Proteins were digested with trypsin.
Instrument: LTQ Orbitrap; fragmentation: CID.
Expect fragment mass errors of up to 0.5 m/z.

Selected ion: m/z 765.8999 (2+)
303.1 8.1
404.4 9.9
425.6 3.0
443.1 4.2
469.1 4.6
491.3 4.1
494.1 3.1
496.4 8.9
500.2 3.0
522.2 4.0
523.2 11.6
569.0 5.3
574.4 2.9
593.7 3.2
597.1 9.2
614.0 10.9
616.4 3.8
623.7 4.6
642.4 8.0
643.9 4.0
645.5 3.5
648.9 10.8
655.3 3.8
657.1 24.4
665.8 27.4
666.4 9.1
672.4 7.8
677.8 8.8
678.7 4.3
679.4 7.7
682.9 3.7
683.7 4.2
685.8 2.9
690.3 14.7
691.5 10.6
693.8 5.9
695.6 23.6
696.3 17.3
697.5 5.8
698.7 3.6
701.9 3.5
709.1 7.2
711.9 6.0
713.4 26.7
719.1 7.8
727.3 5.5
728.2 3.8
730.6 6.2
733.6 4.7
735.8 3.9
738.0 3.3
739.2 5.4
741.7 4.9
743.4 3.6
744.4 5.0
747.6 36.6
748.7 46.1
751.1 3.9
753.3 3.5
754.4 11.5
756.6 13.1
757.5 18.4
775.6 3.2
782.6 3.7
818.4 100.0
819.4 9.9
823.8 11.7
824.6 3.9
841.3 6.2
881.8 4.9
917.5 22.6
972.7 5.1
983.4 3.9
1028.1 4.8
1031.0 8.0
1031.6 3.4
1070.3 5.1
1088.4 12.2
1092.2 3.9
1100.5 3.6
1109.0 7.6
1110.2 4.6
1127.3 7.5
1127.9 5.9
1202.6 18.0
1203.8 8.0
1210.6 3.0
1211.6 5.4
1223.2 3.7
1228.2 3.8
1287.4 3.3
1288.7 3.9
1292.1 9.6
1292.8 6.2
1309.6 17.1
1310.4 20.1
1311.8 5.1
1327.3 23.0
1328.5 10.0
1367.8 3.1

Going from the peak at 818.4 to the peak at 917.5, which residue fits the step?
A residue mass of 99.1, that of valine (V), matches the observed gap of 99.1.

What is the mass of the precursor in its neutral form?
A neutral mass of 1529.785 Da follows from (m/z − 1.00728) × 2.

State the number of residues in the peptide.
The peptide has 17 residues.

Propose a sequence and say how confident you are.
SIQNGNVGAGTGATVGK
How sure: 0.99

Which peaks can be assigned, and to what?
303.1: y3; 404.4: y4; 443.1: b4; 500.2: b5; 597.1: b6-NH3; 614.0: b6; 665.8: y15^2; 690.3: y8; 696.3: b7-NH3; 713.4: b7; 743.4: y9-H2O; 744.4: y9-NH3; 753.3: b8-NH3; 818.4: y10; 819.4: y10 13C; 841.3: b9; 917.5: y11; 1031.6: y12; 1088.4: y13; 1202.6: y14; 1203.8: y14 13C; 1210.6: b14-H2O; 1211.6: b14-NH3; 1309.6: b15-H2O

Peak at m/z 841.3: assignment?
For m/z 841.3, the assignment is b9: the first 9 residues (SIQNGNVGA), charge 1+.